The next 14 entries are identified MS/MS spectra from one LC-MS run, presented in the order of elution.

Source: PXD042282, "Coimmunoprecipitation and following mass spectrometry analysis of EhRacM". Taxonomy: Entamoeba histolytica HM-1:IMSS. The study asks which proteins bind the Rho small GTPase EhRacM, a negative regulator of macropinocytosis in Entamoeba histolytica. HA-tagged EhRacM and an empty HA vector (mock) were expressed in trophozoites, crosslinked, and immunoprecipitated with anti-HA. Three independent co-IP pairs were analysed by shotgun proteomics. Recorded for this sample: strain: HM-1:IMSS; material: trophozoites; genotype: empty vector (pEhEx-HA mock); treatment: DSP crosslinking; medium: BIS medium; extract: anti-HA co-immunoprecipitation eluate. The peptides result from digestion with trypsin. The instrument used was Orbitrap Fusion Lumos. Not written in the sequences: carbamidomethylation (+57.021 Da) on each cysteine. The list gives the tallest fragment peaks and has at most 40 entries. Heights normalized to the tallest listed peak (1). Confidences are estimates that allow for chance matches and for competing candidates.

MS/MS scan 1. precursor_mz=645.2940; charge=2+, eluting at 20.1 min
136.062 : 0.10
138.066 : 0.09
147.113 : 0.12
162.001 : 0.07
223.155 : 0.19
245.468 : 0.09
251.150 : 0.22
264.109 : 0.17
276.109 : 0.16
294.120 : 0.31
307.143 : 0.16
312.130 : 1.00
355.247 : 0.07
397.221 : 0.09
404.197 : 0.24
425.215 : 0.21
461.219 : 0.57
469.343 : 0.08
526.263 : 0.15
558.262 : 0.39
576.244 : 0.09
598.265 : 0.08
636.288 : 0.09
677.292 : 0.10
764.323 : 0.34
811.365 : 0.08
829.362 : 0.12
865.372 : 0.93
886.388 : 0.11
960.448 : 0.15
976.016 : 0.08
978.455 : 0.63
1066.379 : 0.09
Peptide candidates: {"SSHLTSTDGPCK": 0.99}
Mass error: +1.3 ppm
Cleavages seen: 10 of 11
Labelled peaks: {"147.113": "y1", "307.143": "y2", "404.197": "y3", "461.219": "y4", "576.244": "y5", "677.292": "y6", "764.323": "y7", "865.372": "y8", "978.455": "y9", "558.262": "y10^2+", "312.130": "b3", "425.215": "b4", "526.263": "b5", "829.362": "b8", "886.388": "b9", "960.448": "y9-H2O", "294.120": "b3-H2O", "811.365": "b8-H2O", "397.221": "a4", "636.288": "parent-H2O^2+", "223.155": "int. HL-CO", "251.150": "int. HL"}

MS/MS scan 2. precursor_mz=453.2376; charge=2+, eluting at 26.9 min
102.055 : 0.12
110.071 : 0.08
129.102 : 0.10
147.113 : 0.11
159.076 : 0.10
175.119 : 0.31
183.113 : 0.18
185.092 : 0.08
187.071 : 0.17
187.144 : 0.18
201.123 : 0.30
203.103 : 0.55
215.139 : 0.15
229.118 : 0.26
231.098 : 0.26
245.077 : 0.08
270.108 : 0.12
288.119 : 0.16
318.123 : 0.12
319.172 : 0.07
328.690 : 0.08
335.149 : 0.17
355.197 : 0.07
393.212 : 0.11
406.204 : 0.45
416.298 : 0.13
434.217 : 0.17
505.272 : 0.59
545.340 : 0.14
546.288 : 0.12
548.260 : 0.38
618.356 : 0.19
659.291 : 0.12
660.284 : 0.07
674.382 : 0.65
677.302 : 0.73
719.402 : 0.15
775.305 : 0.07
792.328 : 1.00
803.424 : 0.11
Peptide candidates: {"ADTLVSGSR": 0.99}
Mass error: -0.8 ppm
Cleavages seen: 6 of 8
Labelled peaks: {"175.119": "y1", "319.172": "y3", "406.204": "y4", "505.272": "y5", "618.356": "y6", "719.402": "y7", "187.071": "b2", "288.119": "b3", "270.108": "b3-H2O", "159.076": "a2"}

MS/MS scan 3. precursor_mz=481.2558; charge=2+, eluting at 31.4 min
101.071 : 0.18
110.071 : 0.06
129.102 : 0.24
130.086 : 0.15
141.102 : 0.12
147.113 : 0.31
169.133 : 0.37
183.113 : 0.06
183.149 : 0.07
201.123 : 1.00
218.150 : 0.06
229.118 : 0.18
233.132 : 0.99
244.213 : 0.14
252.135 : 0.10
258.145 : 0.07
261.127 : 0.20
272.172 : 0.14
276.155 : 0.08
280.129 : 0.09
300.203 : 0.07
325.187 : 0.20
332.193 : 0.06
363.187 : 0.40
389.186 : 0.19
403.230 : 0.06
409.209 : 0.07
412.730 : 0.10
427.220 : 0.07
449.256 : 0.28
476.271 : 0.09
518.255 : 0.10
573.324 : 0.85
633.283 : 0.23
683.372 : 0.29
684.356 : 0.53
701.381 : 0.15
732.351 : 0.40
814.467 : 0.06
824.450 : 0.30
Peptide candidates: {"M[Oxidation]IQPISEK": 0.99}
Mass error: +2.1 ppm
Cleavages seen: 7 of 7
Labelled peaks: {"147.113": "y1", "276.155": "y2", "363.187": "y3", "476.271": "y4", "573.324": "y5", "701.381": "y6", "814.467": "y7", "261.127": "b2", "389.186": "b3", "129.102": "y1-H2O", "130.086": "y1-NH3", "258.145": "y2-H2O", "683.372": "y6-H2O", "684.356": "y6-NH3", "325.187": "b3-CH4SO", "233.132": "a2", "449.256": "parent-CH4SO^2+", "183.113": "int. IS-H2O", "201.123": "int. IS", "427.220": "int. PISE", "101.071": "imm(Q)"}

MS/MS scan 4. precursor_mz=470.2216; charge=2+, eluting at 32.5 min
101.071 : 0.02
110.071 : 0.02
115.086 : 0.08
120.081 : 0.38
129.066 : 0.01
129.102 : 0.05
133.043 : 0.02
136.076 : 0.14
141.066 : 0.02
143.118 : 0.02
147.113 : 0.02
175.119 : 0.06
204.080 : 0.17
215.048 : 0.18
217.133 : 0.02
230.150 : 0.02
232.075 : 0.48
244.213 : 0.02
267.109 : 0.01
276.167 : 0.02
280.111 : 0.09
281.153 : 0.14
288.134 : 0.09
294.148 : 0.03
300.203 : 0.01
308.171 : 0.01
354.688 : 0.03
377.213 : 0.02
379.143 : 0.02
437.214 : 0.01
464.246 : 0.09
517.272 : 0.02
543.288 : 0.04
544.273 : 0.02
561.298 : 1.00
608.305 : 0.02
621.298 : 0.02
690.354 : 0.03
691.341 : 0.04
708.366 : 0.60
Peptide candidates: {"ACFPSTTR": 0.99}
Mass error: +0.7 ppm
Cleavages seen: 6 of 7
Labelled peaks: {"175.119": "y1", "276.167": "y2", "377.213": "y3", "464.246": "y4", "561.298": "y5", "281.153": "y5^2+", "708.366": "y6", "354.688": "y6^2+", "232.075": "b2", "379.143": "b3", "543.288": "y5-H2O", "544.273": "y5-NH3", "690.354": "y6-H2O", "691.341": "y6-NH3", "204.080": "a2", "120.081": "imm(F)", "133.043": "imm(C(cam))"}

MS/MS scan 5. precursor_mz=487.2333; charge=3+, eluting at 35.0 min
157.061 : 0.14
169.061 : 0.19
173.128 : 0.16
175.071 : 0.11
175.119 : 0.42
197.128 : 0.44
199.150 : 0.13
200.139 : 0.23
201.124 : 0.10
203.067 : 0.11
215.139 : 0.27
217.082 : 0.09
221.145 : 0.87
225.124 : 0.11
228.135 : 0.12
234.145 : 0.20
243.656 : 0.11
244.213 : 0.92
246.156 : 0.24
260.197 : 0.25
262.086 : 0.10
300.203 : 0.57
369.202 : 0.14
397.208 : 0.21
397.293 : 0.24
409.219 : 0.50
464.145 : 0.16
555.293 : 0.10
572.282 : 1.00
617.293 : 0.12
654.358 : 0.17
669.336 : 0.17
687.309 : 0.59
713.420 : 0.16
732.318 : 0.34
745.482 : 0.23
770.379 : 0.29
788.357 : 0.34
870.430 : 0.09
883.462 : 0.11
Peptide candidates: {"SDNM[Oxidation]LLTNDGHVK": 0.90}
Mass error: +0.5 ppm
Cleavages seen: 6 of 12
Labelled peaks: {"555.293": "y5", "669.336": "y6", "770.379": "y7", "883.462": "y8", "203.067": "b2", "464.145": "b4", "175.071": "a2"}

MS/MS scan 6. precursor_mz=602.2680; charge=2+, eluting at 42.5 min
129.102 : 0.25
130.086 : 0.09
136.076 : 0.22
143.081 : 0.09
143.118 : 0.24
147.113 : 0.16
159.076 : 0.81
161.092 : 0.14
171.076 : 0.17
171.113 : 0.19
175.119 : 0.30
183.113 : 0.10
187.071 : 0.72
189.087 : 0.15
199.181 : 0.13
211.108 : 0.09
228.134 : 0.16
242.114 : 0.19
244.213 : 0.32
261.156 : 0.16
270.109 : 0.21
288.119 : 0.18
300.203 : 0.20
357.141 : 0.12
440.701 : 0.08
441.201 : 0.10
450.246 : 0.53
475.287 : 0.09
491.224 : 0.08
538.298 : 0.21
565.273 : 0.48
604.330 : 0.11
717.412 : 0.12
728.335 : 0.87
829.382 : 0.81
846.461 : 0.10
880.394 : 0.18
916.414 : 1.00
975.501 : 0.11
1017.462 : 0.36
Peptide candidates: {"DATSTYDFQR": 0.99}
Mass error: +0.9 ppm
Cleavages seen: 7 of 9
Labelled peaks: {"175.119": "y1", "450.246": "y3", "565.273": "y4", "728.335": "y5", "829.382": "y6", "916.414": "y7", "1017.462": "y8", "187.071": "b2", "288.119": "b3", "270.109": "b3-H2O", "357.141": "b4-H2O", "159.076": "a2", "161.092": "int. TS-CO", "171.076": "int. TS-H2O", "189.087": "int. TS", "136.076": "imm(Y)"}

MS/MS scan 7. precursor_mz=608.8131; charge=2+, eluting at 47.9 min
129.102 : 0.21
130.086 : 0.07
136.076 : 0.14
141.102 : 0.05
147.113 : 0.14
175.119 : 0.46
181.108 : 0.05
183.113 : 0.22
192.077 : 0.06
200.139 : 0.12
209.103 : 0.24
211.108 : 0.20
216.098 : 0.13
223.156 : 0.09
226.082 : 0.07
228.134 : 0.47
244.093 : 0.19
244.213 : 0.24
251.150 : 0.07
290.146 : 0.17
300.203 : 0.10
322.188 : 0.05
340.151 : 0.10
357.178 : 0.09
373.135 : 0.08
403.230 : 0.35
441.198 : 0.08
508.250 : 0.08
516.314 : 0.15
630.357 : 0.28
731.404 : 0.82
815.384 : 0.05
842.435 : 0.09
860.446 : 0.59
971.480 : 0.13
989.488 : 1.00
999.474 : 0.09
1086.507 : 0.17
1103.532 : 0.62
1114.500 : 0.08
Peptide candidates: {"INEETNILDR": 0.99}
Mass error: +1.7 ppm
Cleavages seen: 9 of 9
Labelled peaks: {"175.119": "y1", "290.146": "y2", "403.230": "y3", "516.314": "y4", "630.357": "y5", "731.404": "y6", "860.446": "y7", "989.488": "y8", "1103.532": "y9", "228.134": "b2", "357.178": "b3", "842.435": "y7-H2O", "971.480": "y8-H2O", "1086.507": "y9-NH3", "211.108": "b2-NH3", "340.151": "b3-NH3", "200.139": "a2", "216.098": "int. TN", "226.082": "int. NE-H2O", "244.093": "int. NE", "373.135": "int. NEE"}

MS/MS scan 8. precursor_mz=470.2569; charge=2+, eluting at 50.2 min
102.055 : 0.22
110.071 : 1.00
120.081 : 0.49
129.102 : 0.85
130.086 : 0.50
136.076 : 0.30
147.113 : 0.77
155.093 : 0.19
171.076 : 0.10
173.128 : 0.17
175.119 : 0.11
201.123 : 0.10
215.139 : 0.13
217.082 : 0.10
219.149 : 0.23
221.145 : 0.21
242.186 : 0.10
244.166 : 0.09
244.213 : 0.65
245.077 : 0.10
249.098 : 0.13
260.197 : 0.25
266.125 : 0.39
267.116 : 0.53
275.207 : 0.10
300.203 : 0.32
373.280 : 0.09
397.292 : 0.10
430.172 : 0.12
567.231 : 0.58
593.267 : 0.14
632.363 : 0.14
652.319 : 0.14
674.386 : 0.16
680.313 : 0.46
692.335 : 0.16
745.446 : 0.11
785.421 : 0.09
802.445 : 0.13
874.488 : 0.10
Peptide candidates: {"HQWDILK": 0.99}
Mass error: +2.0 ppm
Cleavages seen: 5 of 6
Labelled peaks: {"147.113": "y1", "260.197": "y2", "373.280": "y3", "674.386": "y5", "802.445": "y6", "266.125": "b2", "567.231": "b4", "680.313": "b5", "129.102": "y1-H2O", "130.086": "y1-NH3", "242.186": "y2-H2O", "785.421": "y6-NH3", "249.098": "b2-NH3", "652.319": "a5", "430.172": "int. QWD", "110.071": "imm(H)"}

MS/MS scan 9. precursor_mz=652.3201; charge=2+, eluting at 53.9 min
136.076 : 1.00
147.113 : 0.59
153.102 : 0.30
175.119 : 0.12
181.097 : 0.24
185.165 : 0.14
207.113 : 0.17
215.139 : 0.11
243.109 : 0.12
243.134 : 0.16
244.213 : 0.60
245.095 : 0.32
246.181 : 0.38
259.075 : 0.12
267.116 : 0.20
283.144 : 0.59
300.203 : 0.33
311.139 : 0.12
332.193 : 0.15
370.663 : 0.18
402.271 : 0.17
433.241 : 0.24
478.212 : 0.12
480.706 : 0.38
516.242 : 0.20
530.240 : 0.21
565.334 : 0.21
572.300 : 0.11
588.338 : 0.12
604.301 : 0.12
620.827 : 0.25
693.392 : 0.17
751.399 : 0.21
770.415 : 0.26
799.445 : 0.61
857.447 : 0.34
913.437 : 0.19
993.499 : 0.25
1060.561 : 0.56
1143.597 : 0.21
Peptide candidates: {"FYNQYNIDVK": 0.99}
Mass error: +0.9 ppm
Cleavages seen: 5 of 9
Labelled peaks: {"147.113": "y1", "246.181": "y2", "588.338": "y5", "751.399": "y6", "993.499": "y8", "311.139": "b2", "283.144": "a2", "136.076": "imm(Y)"}

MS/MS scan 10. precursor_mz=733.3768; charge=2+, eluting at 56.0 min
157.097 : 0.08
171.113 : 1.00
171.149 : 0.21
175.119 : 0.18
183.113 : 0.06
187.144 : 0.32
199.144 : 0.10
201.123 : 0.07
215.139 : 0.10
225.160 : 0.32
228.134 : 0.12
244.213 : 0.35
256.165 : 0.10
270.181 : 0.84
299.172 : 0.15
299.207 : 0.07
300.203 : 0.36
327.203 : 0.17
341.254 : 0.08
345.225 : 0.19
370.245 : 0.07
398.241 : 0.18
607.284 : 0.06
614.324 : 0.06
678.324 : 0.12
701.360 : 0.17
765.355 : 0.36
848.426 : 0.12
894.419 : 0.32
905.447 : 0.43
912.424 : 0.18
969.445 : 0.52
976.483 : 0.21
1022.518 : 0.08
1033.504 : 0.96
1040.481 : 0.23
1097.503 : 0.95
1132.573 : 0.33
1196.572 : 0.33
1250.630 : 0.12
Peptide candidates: {"VAVVGAGFSAM[Oxidation]DAVR": 0.99}
Mass error: -0.3 ppm
Cleavages seen: 11 of 14
Labelled peaks: {"175.119": "y1", "345.225": "y3", "607.284": "y5", "678.324": "y6", "765.355": "y7", "912.424": "y8", "969.445": "y9", "1040.481": "y10", "1097.503": "y11", "1196.572": "y12", "171.113": "b2", "270.181": "b3", "614.324": "y6-CH4SO", "701.360": "y7-CH4SO", "848.426": "y8-CH4SO", "894.419": "y8-H2O", "905.447": "y9-CH4SO", "976.483": "y10-CH4SO", "1033.504": "y11-CH4SO", "1132.573": "y12-CH4SO", "157.097": "int. VG", "171.149": "int. VV-CO", "199.144": "int. VV", "228.134": "int. VGA", "256.165": "int. VVG", "327.203": "int. AVVG"}

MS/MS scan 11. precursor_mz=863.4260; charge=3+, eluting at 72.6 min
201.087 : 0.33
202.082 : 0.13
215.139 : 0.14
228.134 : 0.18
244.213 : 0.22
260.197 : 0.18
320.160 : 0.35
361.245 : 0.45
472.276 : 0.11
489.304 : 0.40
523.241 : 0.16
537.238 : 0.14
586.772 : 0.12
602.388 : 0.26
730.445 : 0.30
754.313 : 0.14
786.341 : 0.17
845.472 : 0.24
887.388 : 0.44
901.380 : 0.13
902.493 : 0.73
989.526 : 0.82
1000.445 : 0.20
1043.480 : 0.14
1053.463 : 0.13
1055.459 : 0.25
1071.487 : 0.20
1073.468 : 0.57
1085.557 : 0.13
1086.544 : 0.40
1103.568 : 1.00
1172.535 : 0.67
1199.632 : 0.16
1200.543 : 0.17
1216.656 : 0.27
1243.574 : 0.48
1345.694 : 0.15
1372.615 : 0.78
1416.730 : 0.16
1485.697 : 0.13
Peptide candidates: {"TAFVDDHTWVAELNSGDQLQTIK": 0.99}
Mass error: +0.3 ppm
Cleavages seen: 16 of 22
Labelled peaks: {"260.197": "y2", "361.245": "y3", "489.304": "y4", "602.388": "y5", "730.445": "y6", "845.472": "y7", "902.493": "y8", "989.526": "y9", "1103.568": "y10", "1216.656": "y11", "1345.694": "y12", "1416.730": "y13", "320.160": "b3", "786.341": "b7", "887.388": "b8", "1073.468": "b9", "537.238": "b9^2+", "1172.535": "b10", "586.772": "b10^2+", "1243.574": "b11", "1372.615": "b12", "1485.697": "b13", "472.276": "y4-NH3", "1085.557": "y10-H2O", "1086.544": "y10-NH3", "1199.632": "y11-NH3", "1055.459": "b9-H2O", "201.087": "int. AE", "202.082": "int. NS", "215.139": "int. TI", "228.134": "int. LN"}

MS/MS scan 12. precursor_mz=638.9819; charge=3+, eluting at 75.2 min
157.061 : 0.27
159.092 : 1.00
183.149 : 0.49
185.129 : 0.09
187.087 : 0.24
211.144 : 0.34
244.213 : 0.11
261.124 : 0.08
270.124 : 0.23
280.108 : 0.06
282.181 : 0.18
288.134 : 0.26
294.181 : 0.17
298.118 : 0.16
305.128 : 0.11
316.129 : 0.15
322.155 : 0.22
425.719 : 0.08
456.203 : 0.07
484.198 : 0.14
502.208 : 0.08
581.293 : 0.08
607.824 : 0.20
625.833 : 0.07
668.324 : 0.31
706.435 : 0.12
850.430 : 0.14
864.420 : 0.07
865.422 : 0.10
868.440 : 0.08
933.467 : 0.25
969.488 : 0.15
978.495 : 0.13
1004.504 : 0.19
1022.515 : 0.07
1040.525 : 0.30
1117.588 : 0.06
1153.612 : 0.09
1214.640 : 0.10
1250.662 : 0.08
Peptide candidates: {"EWWYPLATSISGTEFK": 0.99}
Mass error: +2.0 ppm
Cleavages seen: 10 of 15
Labelled peaks: {"294.181": "y2", "581.293": "y5", "668.324": "y6", "868.440": "y8", "969.488": "y9", "1040.525": "y10", "1153.612": "y11", "1250.662": "y12", "625.833": "y12^2+", "316.129": "b2", "502.208": "b3", "850.430": "y8-H2O", "425.719": "y8-H2O^2+", "1022.515": "y10-H2O", "298.118": "b2-H2O", "484.198": "b3-H2O", "288.134": "a2", "183.149": "int. PL-CO", "185.129": "int. LA", "211.144": "int. PL", "261.124": "int. YP", "282.181": "int. PLA", "159.092": "imm(W)"}

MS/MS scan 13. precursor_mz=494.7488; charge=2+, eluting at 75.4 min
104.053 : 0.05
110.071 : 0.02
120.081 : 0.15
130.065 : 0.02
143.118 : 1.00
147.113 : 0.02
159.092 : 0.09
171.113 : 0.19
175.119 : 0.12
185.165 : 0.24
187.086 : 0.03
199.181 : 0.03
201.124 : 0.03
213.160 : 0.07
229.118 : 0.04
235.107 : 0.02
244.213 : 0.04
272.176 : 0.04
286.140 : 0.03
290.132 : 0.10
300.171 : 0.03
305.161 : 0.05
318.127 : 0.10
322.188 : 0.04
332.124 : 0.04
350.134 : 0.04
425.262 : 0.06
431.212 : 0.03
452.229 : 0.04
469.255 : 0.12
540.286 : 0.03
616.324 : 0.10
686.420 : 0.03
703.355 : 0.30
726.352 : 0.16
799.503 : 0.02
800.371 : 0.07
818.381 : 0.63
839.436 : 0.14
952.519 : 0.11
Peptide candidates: {"GIDSFFFR": 0.99}
Mass error: +1.6 ppm
Cleavages seen: 6 of 7
Labelled peaks: {"175.119": "y1", "322.188": "y2", "469.255": "y3", "616.324": "y4", "703.355": "y5", "818.381": "y6", "171.113": "b2", "286.140": "b3", "305.161": "y2-NH3", "452.229": "y3-NH3", "800.371": "y6-H2O", "143.118": "a2", "201.124": "int. ID-CO", "229.118": "int. ID", "235.107": "int. SF", "332.124": "int. DSF-H2O", "350.134": "int. DSF", "120.081": "imm(F)"}
Looks chimeric with: LVMWLLGEDHIR [z=3] - b2 213.160, y3 425.262, y4 540.286, y6 726.352, y7 839.436, y8 952.519

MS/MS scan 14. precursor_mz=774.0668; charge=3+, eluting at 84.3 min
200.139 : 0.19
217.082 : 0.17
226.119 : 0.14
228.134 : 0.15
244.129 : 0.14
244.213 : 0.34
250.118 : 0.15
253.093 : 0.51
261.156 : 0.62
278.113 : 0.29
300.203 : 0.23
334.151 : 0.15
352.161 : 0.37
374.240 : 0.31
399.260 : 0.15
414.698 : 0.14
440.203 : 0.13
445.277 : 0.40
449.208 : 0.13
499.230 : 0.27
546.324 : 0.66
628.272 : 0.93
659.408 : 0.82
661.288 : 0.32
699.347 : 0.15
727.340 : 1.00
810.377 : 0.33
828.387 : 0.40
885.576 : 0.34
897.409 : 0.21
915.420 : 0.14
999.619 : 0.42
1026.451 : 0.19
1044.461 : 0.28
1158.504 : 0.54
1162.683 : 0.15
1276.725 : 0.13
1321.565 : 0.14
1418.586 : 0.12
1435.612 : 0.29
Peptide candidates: {"HDVFEVTSENYNILLTALNK": 0.99}
Mass error: +1.7 ppm
Cleavages seen: 16 of 19
Labelled peaks: {"261.156": "y2", "374.240": "y3", "445.277": "y4", "546.324": "y5", "659.408": "y6", "885.576": "y8", "999.619": "y9", "1162.683": "y10", "1276.725": "y11", "253.093": "b2", "352.161": "b3", "499.230": "b4", "250.118": "b4^2+", "628.272": "b5", "727.340": "b6", "828.387": "b7", "414.698": "b7^2+", "915.420": "b8", "1044.461": "b9", "1158.504": "b10", "1321.565": "b11", "661.288": "b11^2+", "1435.612": "b12", "244.129": "y2-NH3", "334.151": "b3-H2O", "810.377": "b7-H2O", "897.409": "b8-H2O", "449.208": "b8-H2O^2+", "1026.451": "b9-H2O", "1418.586": "b12-NH3", "699.347": "a6", "200.139": "int. NI-CO", "217.082": "int. SE", "228.134": "int. NI", "278.113": "int. NY", "399.260": "int. LLTA"}